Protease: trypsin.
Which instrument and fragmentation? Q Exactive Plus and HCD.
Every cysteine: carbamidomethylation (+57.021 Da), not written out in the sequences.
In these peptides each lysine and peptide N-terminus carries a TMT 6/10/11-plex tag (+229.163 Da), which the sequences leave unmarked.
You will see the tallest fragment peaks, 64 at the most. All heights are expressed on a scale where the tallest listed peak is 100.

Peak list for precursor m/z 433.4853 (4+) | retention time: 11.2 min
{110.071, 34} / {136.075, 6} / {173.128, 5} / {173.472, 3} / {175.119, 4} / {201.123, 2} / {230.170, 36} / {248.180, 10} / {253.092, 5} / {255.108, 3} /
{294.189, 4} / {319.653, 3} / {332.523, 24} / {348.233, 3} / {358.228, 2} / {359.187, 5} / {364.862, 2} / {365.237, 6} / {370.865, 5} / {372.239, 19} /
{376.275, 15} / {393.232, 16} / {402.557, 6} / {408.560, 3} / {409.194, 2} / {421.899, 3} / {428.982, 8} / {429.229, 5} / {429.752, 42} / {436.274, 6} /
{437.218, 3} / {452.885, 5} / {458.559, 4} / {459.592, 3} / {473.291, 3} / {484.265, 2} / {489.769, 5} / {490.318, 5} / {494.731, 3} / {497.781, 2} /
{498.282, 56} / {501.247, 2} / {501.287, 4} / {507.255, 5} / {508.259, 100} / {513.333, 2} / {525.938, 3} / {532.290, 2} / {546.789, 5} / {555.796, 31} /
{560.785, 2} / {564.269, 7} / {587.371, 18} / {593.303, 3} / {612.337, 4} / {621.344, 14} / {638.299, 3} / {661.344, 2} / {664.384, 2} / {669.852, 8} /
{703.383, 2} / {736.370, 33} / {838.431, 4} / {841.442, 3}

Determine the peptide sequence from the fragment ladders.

The neutral mass is 1729.912 Da for the 4+ precursor at m/z 433.4853.

For the y series, read from the C-terminus and start from water plus a proton (19.018):
y1 376.275: +357.257 = K(+229.16)
y2 490.318: +114.043 = N
y3 587.371: +97.053 = P
MH+ - last y ion: 1143.55 = a gap that this step does not resolve

b ladder as read from the N-terminus, with a proton (1.007) as the base:
b1 393.232: +392.225 = Y with the terminal +229.16
b2 508.259: +115.027 = D
b3 621.344: +113.085 = L/I
b4 736.370: +115.026 = D

Given the precursor mass, the b ion at 736.370 and the y ion at 587.371 break bonds that are 408.19 apart: a gap that this step does not resolve

Putting the steps together: YDLD[gap 408.19]PNK. This is not a full sequence. L = Leu or Ile.

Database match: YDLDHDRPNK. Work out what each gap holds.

Gap 408.19 -> HDR (408.187)
Total: 1729.915 Da calculated, 1729.912 Da from the precursor.

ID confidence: 99%
Fragment annotation: 508.26 -> b2 | 498.28 -> y6++ | 429.75 -> y5++ | 230.17 -> cleaved tag | 110.07 -> imm. H | 736.37 -> b4 | 555.80 -> y7++ | 332.52 -> y6+++ | 372.24 -> y4++ | 587.37 -> y3 | 393.23 -> b1 | 376.28 -> y1 | 621.34 -> b3 | 428.98 -> parent-H2O++++ | 669.85 -> y9++ | 564.27 -> b7-NH3++ | 136.08 -> imm. Y | 365.24 -> a1 | 429.23 -> parent-NH3++++ | 253.09 -> int DH | 490.32 -> y2 | 489.77 -> y6-NH3++ | 370.87 -> y7+++ | 546.79 -> y7-H2O++ | 612.34 -> y8++ | 294.19 -> y3++ | 408.56 -> y8+++ | 494.73 -> b6++ | 473.29 -> y2-NH3 | 437.22 -> b5++ | 409.19 -> int HDR